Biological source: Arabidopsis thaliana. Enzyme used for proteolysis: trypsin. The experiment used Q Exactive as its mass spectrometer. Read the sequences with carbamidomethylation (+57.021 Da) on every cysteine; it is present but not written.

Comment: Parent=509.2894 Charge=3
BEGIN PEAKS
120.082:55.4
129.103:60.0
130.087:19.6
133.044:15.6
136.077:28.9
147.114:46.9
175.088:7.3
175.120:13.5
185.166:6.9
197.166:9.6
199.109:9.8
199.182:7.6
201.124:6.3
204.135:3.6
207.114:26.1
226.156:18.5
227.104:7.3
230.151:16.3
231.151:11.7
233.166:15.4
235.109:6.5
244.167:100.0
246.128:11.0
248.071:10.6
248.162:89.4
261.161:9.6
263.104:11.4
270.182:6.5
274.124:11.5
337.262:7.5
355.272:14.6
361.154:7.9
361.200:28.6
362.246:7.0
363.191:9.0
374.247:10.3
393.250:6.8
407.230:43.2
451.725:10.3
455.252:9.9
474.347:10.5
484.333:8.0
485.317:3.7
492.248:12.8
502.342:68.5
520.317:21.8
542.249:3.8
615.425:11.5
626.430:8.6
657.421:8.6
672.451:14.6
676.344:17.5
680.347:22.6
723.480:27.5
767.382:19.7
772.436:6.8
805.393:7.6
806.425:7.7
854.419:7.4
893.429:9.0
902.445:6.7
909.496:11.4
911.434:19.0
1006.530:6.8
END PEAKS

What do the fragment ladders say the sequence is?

For precursor m/z 509.2894 and charge 3+: neutral mass 1524.846 Da.

The y series is read from the C-terminus and starts from water plus a proton (19.018):
y1 147.114: +128.096 = K
y2 244.167: +97.053 = P
y3 407.230: +163.063 = Y
y4 520.317: +113.087 = L/I
y5 680.347: +160.030 = C(+57.02)
y6 767.382: +87.035 = S
y7 854.419: +87.037 = S
y8 911.434: +57.015 = G
Remaining mass between the last y ion and MH+: 614.42 = a gap (residues unknown)

b series, N-terminal residue first, counted from a proton (1.007):
b? 355.272: +354.265 = a gap (residues unknown)
b? 502.342: +147.070 = F
b? 615.425: +113.083 = L/I
b? 672.451: +57.026 = G
b? 1006.530: +334.079 = a gap (residues unknown)

That gives {354.265}FLGSSCLYPK; these steps do not settle the rest. Leu and Ile weigh the same, so both are written L.

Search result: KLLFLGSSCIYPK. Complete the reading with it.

KLL weighs 354.263, for the gap of 354.265.
Peptide mass: 1524.837 Da (calculated).

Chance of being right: 0.99
Fragment matches:
immonium F 120.082
y1-H2O 129.103
y1-NH3 130.087
immonium C(cam) 133.044
immonium Y 136.077
y1 147.114
y2-H2O 226.156
internal LF-CO 233.166
y2 244.167
internal CI-CO 246.128
internal SC 248.071
internal LF 261.161
internal CI 274.124
b3-H2O 337.262
b3 355.272
internal SCI 361.154
internal LLF 374.247
y3 407.230
a4 474.347
b4-H2O 484.333
b4-NH3 485.317
b4 502.342
y4 520.317
b5 615.425
b6 672.451
y5 680.347
y6 767.382
y7 854.419
y8-H2O 893.429
y8 911.434
b9 1006.530